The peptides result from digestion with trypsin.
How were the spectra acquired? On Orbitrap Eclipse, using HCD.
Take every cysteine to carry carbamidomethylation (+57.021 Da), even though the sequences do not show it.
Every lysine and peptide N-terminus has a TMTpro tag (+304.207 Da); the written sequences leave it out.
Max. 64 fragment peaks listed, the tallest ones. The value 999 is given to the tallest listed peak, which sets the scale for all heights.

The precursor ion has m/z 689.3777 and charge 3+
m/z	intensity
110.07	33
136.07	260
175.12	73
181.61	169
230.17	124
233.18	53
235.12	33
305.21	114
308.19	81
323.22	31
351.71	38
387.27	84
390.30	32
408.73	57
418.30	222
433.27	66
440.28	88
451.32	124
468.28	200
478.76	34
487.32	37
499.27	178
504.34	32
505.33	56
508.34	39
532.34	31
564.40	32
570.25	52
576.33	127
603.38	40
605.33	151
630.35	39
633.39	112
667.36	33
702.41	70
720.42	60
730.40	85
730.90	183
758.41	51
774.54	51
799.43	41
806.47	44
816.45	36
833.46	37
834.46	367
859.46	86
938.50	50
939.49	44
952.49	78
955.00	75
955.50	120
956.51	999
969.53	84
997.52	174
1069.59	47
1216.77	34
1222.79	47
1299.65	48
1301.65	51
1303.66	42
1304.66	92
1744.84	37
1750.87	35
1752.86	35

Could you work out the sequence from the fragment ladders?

The precursor is at m/z 689.3777, its charge is 3+, and its neutral mass is 2065.111 Da.

y ions read from the C-terminal end; the starting point is water plus a proton (19.018):
y1 175.12: +156.10 = R
y3 387.27: +212.15 = possibly L/I + V (order not shown)
y5 630.35: +243.08 = possibly D + Q, or E + N (order not shown)
y6 758.41: +128.06 = Q
y7 859.46: +101.05 = T
y8 956.51: +97.05 = P
y9 1069.59: +113.08 = L/I
What remains between the final y ion and the whole peptide (MH+)? 996.53 = a gap (residues unknown)

Stepping through the b ions from the N-terminus, beginning from a proton (1.007):
b1 418.30: +417.29 = L/I with the terminal +304.21
b2 505.33: +87.03 = S
b3 633.39: +128.06 = Q
b4 720.42: +87.03 = S
b5 834.46: +114.04 = N
b6 997.52: +163.06 = Y

Putting the steps together: LSQSNYLPTQ(243.08 Da)(212.15 Da)R. This is not a full sequence. Read L as L or I.

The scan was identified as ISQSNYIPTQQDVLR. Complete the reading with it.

Gap 243.08 -> QD (243.086)
Gap 212.15 -> VL (212.152)
Total: 2065.113 Da calculated, 2065.111 Da from the precursor.

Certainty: confident, 99%
Assignments:
136.07	imm Y
175.12	y1
305.21	tag ion
387.27	y3
390.30	a1
418.30	b1
478.76	y8 2+
487.32	b2-H2O
505.33	b2
570.25	internal PTQQD
630.35	y5
633.39	b3
702.41	b4-H2O
720.42	b4
758.41	y6
806.47	a5
816.45	b5-H2O
834.46	b5
859.46	y7
938.50	y8-H2O
939.49	y8-NH3
956.51	y8
969.53	a6
997.52	b6
1069.59	y9